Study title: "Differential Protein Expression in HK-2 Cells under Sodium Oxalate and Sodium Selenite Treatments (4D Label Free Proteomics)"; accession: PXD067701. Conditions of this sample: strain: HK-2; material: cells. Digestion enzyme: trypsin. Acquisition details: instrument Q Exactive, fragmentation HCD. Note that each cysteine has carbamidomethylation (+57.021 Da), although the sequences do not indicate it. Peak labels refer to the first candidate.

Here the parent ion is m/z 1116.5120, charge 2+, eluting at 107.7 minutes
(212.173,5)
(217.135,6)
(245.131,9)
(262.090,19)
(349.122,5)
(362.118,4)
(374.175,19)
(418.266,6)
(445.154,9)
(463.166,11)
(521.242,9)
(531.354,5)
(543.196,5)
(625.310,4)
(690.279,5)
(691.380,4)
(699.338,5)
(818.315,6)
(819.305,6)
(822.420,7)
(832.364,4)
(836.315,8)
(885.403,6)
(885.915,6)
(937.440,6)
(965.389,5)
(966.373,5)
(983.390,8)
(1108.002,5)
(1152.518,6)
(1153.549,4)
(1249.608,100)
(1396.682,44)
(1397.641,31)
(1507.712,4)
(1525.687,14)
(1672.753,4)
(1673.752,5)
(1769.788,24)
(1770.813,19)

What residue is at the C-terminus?
K (lysine).

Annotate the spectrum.
262.090 is b2; 349.122 is b3; 418.266 is y4; 445.154 is b4-H2O; 463.166 is b4; 521.242 is int. PFEF; 531.354 is y5; 543.196 is b5-NH3; 625.310 is y11++; 691.380 is y6; 818.315 is b7-H2O; 819.305 is b7-NH3; 822.420 is y7; 836.315 is b7; 885.403 is y15++; 937.440 is y8; 965.389 is b8-H2O; 966.373 is b8-NH3; 983.390 is b8; 1152.518 is y10; 1249.608 is y11; 1396.682 is y12; 1507.712 is y13-H2O; 1525.687 is y13; 1672.753 is y14; 1673.752 is y14 iso1

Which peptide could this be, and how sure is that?
TCSNPFEFPSQDMCLSALK
Certainty: 99%